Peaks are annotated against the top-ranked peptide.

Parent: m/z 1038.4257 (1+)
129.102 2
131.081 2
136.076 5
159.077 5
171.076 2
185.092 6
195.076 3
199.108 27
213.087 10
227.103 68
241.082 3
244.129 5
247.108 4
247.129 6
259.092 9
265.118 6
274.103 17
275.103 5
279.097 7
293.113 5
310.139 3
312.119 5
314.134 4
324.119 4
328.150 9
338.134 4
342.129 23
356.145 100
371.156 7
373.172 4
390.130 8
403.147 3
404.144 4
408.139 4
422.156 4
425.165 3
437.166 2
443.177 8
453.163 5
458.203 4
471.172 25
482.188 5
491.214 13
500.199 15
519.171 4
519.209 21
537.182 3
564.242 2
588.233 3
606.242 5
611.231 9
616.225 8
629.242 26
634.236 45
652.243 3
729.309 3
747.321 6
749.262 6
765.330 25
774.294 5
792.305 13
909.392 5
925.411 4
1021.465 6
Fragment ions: [(247.129, "y2"), (765.330, "y6"), (159.077, "b2"), (274.103, "b3"), (371.156, "b4"), (500.199, "b5"), (629.242, "b6"), (792.305, "b7"), (747.321, "y6-H2O"), (482.188, "b5-H2O"), (611.231, "b6-H2O"), (774.294, "b7-H2O"), (131.081, "a2"), (324.119, "int DPE-H2O"), (338.134, "int PEE-H2O"), (342.129, "int DPE"), (356.145, "int PEE"), (390.130, "int EYD-H2O"), (404.144, "int EEY-H2O"), (408.139, "int EYD"), (422.156, "int EEY"), (471.172, "int DPEE"), (519.209, "int PEEY"), (537.182, "int EEYD"), (634.236, "int PEEYD"), (136.076, "immonium Y")]
Proposed sequence: SADPEEYDL, confident, 99%
PTMs: none; Monoisotopic mass: 1037.4189 Da; Precursor mass error: -0.5 ppm; Matched intensity: 59%; Backbone bonds with an ion: 6 of 8; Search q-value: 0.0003; Measured neutral mass: 1037.418 Da

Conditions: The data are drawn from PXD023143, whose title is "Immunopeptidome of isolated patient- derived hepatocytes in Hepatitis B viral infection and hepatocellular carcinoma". Sample species: Homo sapiens. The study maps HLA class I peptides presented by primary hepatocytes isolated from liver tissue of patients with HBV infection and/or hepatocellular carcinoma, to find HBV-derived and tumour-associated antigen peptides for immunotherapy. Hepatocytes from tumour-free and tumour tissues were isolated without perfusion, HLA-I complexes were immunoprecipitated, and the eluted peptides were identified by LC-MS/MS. Experimental condition: extract: HLA-I bound peptides (immunoprecipitation). The peptides were not produced by a protease digestion step. Acquisition: HCD on Orbitrap Fusion Lumos.